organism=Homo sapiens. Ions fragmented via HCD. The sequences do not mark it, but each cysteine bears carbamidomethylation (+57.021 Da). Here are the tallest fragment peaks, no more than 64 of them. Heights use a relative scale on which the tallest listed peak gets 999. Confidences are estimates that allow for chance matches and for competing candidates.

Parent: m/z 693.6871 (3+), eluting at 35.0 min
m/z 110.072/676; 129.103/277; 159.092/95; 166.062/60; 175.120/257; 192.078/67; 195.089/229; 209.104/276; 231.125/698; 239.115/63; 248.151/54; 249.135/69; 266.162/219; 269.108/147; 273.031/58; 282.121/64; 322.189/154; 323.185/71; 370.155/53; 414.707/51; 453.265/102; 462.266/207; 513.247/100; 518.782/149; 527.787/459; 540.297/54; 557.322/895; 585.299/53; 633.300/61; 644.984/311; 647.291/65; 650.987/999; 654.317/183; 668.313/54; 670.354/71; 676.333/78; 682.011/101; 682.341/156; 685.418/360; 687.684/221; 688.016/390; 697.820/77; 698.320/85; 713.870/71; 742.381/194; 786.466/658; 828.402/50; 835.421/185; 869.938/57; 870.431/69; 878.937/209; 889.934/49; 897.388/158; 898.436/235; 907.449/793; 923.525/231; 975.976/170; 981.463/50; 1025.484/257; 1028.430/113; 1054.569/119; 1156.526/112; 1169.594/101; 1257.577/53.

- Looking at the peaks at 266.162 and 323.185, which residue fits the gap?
  The residue matching the gap of 57.023 is glycine (G), residue mass 57.021.

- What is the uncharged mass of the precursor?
  2078.039 Da, the result of (m/z minus 1.00728) times 3.

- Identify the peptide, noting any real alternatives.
  KHGSWGSGLDMHTKPWVR 99%

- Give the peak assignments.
  175.12 = y1, 557.32 = y4, 685.42 = y5, 786.47 = y6, 923.53 = y7, 462.27 = y7++, 1054.57 = y8, 527.79 = y8++, 1169.59 = y9, 585.30 = y9++, 670.35 = y11++, 713.87 = y12++, 742.38 = y13++, 835.42 = y14++, 878.94 = y15++, 907.45 = y16++, 975.98 = y17++, 650.99 = y17+++, 266.16 = b2, 323.19 = b3, 1025.48 = b10, 513.25 = b10++, 1156.53 = b11, 647.29 = b12++, 697.82 = b13++, 540.30 = y4-NH3, 453.27 = y7-H2O++, 518.78 = y8-H2O++, 869.94 = y15-H2O++, 870.43 = y15-NH3++, 898.44 = y16-H2O++, 248.15 = b2-H2O, 249.14 = b2-NH3, 687.68 = prec-H2O+++, 688.02 = prec-NH3+++, 195.09 = int. HG, 239.12 = int. HT, 269.11 = int. MH, 282.12 = int. HGS, 370.16 = int. MHT, 110.07 = imm. H, 159.09 = imm. W, 698.32 = b13++ isotope